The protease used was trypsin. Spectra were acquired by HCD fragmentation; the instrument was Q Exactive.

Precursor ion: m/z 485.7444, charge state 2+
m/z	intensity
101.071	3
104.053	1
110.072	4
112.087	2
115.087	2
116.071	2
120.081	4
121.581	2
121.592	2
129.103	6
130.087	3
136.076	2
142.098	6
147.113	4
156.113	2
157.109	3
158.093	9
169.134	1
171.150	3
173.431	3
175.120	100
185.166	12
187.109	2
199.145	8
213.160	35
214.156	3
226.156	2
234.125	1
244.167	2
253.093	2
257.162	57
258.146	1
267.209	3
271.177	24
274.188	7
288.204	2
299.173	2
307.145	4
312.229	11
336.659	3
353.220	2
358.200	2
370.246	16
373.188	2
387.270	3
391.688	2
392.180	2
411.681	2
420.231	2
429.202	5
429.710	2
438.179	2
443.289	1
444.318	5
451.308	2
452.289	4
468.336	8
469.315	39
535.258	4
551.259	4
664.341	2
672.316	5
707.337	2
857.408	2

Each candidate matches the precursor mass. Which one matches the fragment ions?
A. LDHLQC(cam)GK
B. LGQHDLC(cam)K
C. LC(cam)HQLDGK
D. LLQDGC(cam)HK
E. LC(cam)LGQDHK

B, i.e. LGQHDLC(cam)K.

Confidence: almost certain
Assignments:
101.071: imm(Q)
110.072: imm(H)
129.103: y1-H2O+
130.087: y1-NH3+
147.113: y1+
271.177: a3+
299.173: b3+
307.145: y2+
336.659: y5++
391.688: y6-H2O++
392.180: y6-NH3++
420.231: y3+
429.202: y7++
535.258: y4+
551.259: b5+
664.341: b6+
672.316: y5+